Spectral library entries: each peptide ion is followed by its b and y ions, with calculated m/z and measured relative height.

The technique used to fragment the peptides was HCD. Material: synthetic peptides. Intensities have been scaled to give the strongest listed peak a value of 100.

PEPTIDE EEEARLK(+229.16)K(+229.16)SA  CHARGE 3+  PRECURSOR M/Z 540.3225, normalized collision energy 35
259.092/14 "b2"
388.135/30 "b3"
446.305/49 "y4++"
502.847/100 "y5++"
615.273/14 "b5"
680.937/16 "y8++"

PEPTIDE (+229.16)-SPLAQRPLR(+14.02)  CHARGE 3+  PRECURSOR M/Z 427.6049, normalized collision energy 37
189.135/85 "y1"
200.139/8 "y3++"
278.190/4 "y4++"
302.219/11 "y2"
317.202/100 "b1"
342.219/5 "y5++"
377.738/7 "y6++"
399.271/80 "y3"
414.255/8 "b2"
434.280/6 "y7++"
441.772/19 "b6++"
482.806/60 "y8++"
490.298/4 "b7++"
527.339/78 "b3"
546.840/10 "b8++"
598.376/38 "b4"
726.435/6 "b5"
754.468/2 "y6"
964.605/2 "y8"

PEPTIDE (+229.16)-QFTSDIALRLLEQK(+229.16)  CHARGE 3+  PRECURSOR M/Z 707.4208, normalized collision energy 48
120.081/20 "F immonium"
358.229/100 "b1"
376.276/52 "y1"
504.334/31 "y2"
505.297/28 "b2"
508.327/2 "y6++"
564.869/2 "y7++"
600.387/2 "y8++"
606.345/12 "b3"
631.359/2 "b9++"
633.377/22 "y3"
656.929/13 "y9++"
693.377/7 "b4"
744.443/1 "b11++"
746.461/12 "y4"
808.404/87 "b5"
808.964/2 "b12++"
859.545/10 "y5"
882.017/4 "y13++"
921.488/16 "b6"
992.525/14 "b7"
1105.609/3 "b8"
1199.767/1 "y8"

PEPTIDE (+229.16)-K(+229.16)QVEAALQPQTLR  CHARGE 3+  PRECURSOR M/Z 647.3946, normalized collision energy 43
175.119/64 "y1"
288.203/9 "y2"
294.218/20 "b1++"
307.685/4 "y5++"
358.247/50 "b2++"
389.251/8 "y3"
407.781/24 "b3++"
472.302/91 "b4++"
507.821/80 "b5++"
517.309/7 "y4"
543.340/100 "b6++"
587.428/12 "b1"
599.882/33 "b7++"
614.362/53 "y5"
663.911/18 "b8++"
715.487/9 "b2"
742.421/11 "y6"
814.555/3 "b3"
855.505/15 "y7"
926.542/12 "y8"
943.598/8 "b4"
997.579/20 "y9"
1014.635/10 "b5"
1085.672/11 "b6"
1126.621/14 "y10"
1198.756/5 "b7"
1225.690/7 "y11"
1353.749/8 "y12"